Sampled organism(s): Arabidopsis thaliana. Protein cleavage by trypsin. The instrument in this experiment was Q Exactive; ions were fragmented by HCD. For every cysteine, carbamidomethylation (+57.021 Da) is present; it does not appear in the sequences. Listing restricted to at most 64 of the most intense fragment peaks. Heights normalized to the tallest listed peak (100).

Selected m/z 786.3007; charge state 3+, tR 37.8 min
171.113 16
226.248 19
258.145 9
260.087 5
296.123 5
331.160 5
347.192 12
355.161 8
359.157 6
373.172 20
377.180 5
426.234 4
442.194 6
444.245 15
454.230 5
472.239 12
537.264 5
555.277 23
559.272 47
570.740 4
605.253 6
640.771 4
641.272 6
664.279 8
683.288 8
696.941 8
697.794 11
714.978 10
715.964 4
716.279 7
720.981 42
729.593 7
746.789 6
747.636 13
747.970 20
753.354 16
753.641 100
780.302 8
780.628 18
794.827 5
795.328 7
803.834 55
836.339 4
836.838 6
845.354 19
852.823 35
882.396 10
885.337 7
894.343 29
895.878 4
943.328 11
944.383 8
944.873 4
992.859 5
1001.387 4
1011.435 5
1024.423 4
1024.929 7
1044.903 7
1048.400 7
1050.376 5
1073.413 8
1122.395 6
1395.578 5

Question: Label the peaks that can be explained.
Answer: 347.192: y3 +AEK, 559.272: y5 +PD, 753.354: y7 +GH, 377.180: y7²⁺, 882.396: y8 +E, 1011.435: y9 +E, 570.740: y10²⁺ +E, 746.789: y13²⁺ +NAS(+79.97), 852.823: y15²⁺ +PD, 943.328: y16²⁺ +T(+79.97), 992.859: y17²⁺ +V, 1050.376: y18²⁺ +D, 729.593: y19³⁺ +S, 1122.395: y20²⁺ +G, 171.113: b2 +LG, 258.145: b3 +S, 373.172: b4 +D, 472.239: b5 +V, 605.253: y11-H3PO4²⁺, 640.771: y12-H3PO4²⁺, 697.794: y13-H3PO4²⁺, 803.834: y15-H3PO4²⁺, 894.343: y16-H3PO4²⁺, 1001.387: y18-H3PO4²⁺, 1044.903: y19-H3PO4²⁺, 1073.413: y20-H3PO4²⁺, 355.161: b4-H2O, 454.230: b5-H2O, 555.277: b6-H3PO4, 444.245: a5, 753.641: prec-H3PO4³⁺, 780.302: prec-H2O³⁺, 780.628: prec-NH3³⁺, 260.087: internal GSD, 359.157: internal GSDV, 641.272: y12-H3PO4²⁺ M+1

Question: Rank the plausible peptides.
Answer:
- LGSDVT(+79.97)PDNAS(+79.97)EEEGHPDAEK (99%)